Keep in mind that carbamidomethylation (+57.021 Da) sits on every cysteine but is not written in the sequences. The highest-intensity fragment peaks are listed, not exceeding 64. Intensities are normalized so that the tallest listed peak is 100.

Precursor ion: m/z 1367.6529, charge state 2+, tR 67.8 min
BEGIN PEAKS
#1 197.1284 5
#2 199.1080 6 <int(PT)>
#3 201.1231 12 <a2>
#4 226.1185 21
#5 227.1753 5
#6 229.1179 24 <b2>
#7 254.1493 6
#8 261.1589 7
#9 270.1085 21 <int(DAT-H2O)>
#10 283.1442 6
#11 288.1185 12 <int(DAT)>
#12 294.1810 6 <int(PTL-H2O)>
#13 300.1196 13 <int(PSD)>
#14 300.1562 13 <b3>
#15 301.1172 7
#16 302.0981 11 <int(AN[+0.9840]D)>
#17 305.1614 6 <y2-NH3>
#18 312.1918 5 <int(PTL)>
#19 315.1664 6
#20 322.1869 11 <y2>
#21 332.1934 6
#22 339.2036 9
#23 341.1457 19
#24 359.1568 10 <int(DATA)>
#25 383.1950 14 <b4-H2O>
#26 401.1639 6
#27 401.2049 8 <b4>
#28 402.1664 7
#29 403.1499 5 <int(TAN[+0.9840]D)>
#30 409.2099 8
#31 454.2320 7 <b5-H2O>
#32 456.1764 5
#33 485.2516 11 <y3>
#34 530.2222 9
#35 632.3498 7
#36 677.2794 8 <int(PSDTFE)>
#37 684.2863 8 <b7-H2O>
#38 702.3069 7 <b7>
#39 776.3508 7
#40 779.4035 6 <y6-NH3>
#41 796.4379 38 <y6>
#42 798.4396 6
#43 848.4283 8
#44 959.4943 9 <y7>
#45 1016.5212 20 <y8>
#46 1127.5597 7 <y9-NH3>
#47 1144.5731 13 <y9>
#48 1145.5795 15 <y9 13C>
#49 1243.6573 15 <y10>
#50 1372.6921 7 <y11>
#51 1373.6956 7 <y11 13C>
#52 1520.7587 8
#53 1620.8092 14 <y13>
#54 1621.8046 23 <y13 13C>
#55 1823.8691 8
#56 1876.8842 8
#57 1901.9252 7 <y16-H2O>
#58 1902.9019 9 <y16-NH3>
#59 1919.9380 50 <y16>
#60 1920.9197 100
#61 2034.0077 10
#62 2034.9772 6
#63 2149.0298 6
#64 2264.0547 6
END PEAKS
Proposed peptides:
* LDATAN[+0.9840]DIPSDTFEVQGYPTLYFR | 35%
* LDATANDIPSDTFEVQGYPTLYFR picked at isotope +1 | 15%
* LDATANDIPSDTFEVQ[+0.9840]GYPTLYFR | 5%
Measured neutral mass: 2733.291 Da

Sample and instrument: Digestion protease: trypsin. Spectra were acquired by HCD fragmentation.